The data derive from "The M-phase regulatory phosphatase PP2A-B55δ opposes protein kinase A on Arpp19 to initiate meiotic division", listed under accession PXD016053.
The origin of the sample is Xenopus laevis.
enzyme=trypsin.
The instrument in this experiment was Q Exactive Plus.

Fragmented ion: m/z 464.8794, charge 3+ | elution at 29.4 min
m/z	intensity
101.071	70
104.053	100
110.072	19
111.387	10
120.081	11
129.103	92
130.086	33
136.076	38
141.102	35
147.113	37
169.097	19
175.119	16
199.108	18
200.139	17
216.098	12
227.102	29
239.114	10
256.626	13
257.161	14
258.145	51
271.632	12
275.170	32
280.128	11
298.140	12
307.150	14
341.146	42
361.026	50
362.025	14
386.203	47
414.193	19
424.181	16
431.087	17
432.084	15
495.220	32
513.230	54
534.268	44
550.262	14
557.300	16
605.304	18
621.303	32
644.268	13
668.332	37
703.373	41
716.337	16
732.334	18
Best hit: APENTMQAM(+15.99)QQK
How sure: fair, 80%
Runners-up: APENTM(+15.99)QAMQQK (speculative, 20%)
Neutral mass: 1391.616 Da
Fragment ions, taking the likeliest candidate: 101.071 (imm. Q), 104.053 (imm. M), 129.103 (y1-H2O), 130.086 (y1-NH3), 141.102 (a2), 147.113 (y1), 169.097 (b2), 199.108 (internal-PE-CO), 216.098 (internal-NT), 227.102 (internal-PE), 257.161 (y2-H2O), 258.145 (y2-NH3), 275.170 (y2), 280.128 (b3-H2O), 298.140 (b3), 341.146 (internal-PEN), 386.203 (y3-NH3), 495.220 (b5-H2O), 513.230 (b5), 550.262 (y4), 557.300 (y5-CH4SO), 621.303 (y5), 644.268 (b6), 732.334 (y6-NH3)